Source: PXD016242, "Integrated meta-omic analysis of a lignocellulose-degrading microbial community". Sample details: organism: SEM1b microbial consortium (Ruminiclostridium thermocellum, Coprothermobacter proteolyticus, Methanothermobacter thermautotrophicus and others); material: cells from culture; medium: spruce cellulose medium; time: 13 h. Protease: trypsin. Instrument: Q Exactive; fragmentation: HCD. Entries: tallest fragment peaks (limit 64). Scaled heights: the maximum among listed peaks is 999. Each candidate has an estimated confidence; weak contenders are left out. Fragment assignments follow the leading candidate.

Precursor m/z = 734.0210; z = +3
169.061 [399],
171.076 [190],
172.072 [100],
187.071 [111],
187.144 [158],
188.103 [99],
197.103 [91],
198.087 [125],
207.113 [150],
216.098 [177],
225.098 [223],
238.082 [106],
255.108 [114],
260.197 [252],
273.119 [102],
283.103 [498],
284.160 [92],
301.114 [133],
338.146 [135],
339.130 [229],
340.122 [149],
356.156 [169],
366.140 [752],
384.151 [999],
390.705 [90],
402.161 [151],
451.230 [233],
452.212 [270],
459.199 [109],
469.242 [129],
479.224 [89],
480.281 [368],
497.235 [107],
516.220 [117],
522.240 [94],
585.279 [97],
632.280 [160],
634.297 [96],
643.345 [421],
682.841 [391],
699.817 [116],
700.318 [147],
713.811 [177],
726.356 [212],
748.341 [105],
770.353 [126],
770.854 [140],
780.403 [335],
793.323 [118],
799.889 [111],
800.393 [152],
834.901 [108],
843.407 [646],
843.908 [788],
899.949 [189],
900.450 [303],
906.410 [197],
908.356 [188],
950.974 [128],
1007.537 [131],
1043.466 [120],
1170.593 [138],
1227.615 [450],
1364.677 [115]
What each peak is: 260.197 is y2, 480.281 is y4, 643.345 is y5, 780.403 is y6, 390.705 is y6^2, 1007.537 is y8, 1170.593 is y9, 1227.615 is y10, 1364.677 is y11, 682.841 is y11^2, 726.356 is y12^2, 799.889 is y13^2, 843.407 is y14^2, 899.949 is y15^2, 187.071 is b2, 301.114 is b3, 402.161 is b4, 834.901 is y14-NH3^2, 169.061 is b2-H2O, 283.103 is b3-H2O, 384.151 is b4-H2O, 497.235 is b5-H2O, 770.353 is b14-H2O^2, 273.119 is a3, 172.072 is internal-GN, 188.103 is internal-NT-CO, 197.103 is internal-SH-CO, 198.087 is internal-NT-H2O, 216.098 is internal-NT, 225.098 is internal-SH, 459.199 is internal-SFSH, 770.854 is b14-H2O^2+i, 800.393 is y13^2+i, 843.908 is y14^2+i, 900.450 is y15^2+i
Possible peptides:
  EGNTISFSHGYNIHYGYIK | very strong
PTMs: none
Share of listed intensity explained: 65%
Bond coverage: 14 of 18
Protein: Ketol-acid reductoisomerase (NADP(+)) (ilvC, O27491)
Residues: 99-117
Measured neutral mass: 2199.041 Da